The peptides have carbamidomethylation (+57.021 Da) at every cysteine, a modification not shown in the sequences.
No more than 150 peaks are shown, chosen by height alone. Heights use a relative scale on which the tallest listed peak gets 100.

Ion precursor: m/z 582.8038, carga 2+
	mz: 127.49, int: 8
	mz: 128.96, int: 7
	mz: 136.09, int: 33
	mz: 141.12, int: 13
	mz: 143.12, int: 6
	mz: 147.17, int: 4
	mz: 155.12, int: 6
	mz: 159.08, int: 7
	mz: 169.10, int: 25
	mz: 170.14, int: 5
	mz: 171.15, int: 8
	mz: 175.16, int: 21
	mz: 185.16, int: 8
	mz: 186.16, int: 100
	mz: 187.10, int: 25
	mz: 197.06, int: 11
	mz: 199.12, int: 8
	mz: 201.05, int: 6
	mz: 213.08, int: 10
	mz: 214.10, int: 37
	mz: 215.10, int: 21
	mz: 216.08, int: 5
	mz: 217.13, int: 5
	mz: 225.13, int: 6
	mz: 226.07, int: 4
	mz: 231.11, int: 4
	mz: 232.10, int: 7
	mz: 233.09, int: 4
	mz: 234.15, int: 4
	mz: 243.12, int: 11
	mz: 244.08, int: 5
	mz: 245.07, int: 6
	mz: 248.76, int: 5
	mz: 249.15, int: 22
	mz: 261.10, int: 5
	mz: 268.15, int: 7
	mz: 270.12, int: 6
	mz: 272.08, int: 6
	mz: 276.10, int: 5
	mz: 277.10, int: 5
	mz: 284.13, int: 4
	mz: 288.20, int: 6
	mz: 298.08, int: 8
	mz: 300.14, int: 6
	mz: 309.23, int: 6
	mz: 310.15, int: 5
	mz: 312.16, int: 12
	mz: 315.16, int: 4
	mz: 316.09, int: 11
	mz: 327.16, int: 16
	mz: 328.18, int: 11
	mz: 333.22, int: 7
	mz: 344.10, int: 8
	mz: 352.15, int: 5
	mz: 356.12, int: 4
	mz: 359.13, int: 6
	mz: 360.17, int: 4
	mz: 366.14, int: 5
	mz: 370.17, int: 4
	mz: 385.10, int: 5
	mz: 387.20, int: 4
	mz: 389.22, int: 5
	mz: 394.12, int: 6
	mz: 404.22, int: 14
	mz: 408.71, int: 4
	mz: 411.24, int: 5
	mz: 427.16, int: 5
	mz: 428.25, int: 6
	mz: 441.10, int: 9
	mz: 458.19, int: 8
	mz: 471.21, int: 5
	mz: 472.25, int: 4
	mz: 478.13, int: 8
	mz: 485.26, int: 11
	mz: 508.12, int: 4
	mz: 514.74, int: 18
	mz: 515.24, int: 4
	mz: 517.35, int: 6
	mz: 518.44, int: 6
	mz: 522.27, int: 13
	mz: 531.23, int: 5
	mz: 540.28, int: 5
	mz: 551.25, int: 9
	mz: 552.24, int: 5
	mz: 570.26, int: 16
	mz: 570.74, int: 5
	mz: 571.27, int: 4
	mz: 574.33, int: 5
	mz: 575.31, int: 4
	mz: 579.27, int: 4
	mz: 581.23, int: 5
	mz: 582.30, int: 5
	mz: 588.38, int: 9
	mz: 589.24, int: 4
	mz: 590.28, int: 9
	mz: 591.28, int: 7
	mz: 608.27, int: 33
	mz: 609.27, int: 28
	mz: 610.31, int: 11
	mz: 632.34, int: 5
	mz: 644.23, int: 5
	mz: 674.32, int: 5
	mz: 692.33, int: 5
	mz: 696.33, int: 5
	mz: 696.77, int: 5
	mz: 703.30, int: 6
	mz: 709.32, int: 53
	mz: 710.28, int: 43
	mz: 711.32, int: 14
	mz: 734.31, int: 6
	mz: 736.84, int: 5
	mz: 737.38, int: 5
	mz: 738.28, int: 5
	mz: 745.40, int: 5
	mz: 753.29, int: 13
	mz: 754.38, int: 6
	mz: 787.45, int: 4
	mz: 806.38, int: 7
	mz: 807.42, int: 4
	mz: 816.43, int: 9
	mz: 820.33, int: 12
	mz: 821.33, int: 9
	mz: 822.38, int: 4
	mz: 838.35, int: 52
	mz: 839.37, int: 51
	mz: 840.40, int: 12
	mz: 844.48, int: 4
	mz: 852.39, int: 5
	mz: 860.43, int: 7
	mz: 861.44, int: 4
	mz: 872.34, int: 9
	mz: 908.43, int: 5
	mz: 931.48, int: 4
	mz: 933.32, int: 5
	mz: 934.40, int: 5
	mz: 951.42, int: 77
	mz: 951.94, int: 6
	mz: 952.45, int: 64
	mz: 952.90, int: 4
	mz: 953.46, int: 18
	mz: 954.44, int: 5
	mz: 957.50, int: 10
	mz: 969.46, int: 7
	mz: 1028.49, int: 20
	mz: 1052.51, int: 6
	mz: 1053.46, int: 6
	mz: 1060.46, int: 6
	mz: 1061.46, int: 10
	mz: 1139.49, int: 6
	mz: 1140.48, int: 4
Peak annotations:
175.16 → y1
232.10 → y2
333.22 → y3
404.22 → y4
551.25 → y5
608.27 → y6
709.32 → y7
838.35 → y8
951.42 → y9
214.10 → b2
327.16 → b3
315.16 → y3-H2O
316.09 → y3-NH3
387.20 → y4-NH3
590.28 → y6-H2O
692.33 → y7-NH3
820.33 → y8-H2O
197.06 → b2-NH3
309.23 → b3-H2O
540.28 → b5-NH3
186.16 → a2
428.25 → a4
Putative IDs:
#1 NVLETGFATGR - 99%
Calculated mass: 1163.5935 Da
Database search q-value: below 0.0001
Precursor neutral mass: 1163.593 Da
Order taken from the database: N1-V2

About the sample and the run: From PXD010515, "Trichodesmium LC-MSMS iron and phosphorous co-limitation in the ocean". This sample is of Trichodesmium erythraeum IMS101 origin. Sample details: strain: IMS101. The sample was digested using trypsin. Source instrument: Orbitrap Fusion. Low-resolution MS/MS; allow 0.5 m/z on fragment masses.